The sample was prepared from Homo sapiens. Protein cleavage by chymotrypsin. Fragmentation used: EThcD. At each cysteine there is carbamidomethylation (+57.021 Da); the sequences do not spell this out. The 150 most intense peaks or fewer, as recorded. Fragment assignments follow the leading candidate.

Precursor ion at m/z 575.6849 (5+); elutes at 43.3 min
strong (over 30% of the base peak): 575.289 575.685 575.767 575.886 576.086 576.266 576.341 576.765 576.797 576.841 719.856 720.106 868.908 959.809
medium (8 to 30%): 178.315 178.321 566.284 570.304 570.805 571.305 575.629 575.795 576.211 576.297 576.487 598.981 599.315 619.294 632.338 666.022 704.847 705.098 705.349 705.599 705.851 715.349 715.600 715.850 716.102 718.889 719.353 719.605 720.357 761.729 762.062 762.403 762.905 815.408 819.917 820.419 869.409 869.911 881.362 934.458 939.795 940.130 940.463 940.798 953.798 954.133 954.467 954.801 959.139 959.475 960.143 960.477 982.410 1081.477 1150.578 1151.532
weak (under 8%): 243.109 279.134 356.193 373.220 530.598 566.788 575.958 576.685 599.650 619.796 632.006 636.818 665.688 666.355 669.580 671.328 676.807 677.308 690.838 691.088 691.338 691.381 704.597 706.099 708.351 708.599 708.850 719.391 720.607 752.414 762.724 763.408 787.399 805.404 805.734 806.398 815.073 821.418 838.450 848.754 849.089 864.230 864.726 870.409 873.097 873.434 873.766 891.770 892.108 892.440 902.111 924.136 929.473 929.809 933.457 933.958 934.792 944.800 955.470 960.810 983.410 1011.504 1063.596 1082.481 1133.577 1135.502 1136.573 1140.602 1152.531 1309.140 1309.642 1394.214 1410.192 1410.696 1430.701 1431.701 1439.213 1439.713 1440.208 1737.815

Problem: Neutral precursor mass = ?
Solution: 2873.388 Da, which is the difference m/z − 1.00728 multiplied by 5.

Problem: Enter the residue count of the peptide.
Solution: 24 amino acid residues.

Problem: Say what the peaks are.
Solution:
mz,ion
881.362,z7
982.410,z8 +T
1081.477,z9 +V
619.294,z10++ +R
676.807,z11++ +D
868.908,z15++
243.109,b2 +NQ
356.193,b3 +L
1133.577,b19++
373.220,c3 +NQL
1011.504,c8
570.304,c9++ +K
762.403,c13++
819.917,c14++ +D
598.981,c15+++ +R
632.006,c16+++ +V
665.688,c17+++ +T
761.729,c19+++ +KC
815.073,c20+++ +C
848.754,c21+++ +T
891.770,c22+++ +E
1082.481,z9+H
1737.815,z15+H
575.685,parent^5
719.353,parent++++
570.805,c9++ 13C
571.305,c9++ 13C2
575.886,parent^5 13C
576.086,parent^5 13C2
599.315,c15+++ 13C
599.650,c15+++ 13C2
619.796,z10++ 13C
632.338,c16+++ 13C
666.022,c17+++ 13C
666.355,c17+++ 13C2
677.308,z11++ 13C
719.605,parent++++ 13C
719.856,parent++++ 13C2
720.106,parent++++ 13C3
762.062,c19+++ 13C
762.905,c13++ 13C
763.408,c13++ 13C2
815.408,c20+++ 13C
820.419,c14++ 13C
849.089,c21+++ 13C
869.409,z15++ 13C
869.911,z15++ 13C2
870.409,z15++ 13C3
892.108,c22+++ 13C
892.440,c22+++ 13C2
983.410,z8 13C

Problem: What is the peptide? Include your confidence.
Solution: NQLCVLHEKTPVSDRVTKCCTESL [very high, 99%]

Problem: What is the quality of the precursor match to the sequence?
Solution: Computed m/z 575.6840, giving +1.6 ppm error.

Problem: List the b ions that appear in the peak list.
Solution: b2, b3 and b19.

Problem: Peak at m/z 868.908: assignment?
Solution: Peak m/z 868.908 -> z15++: the last 15 residues (TPVSDRVTKCCTESL), charge 2+.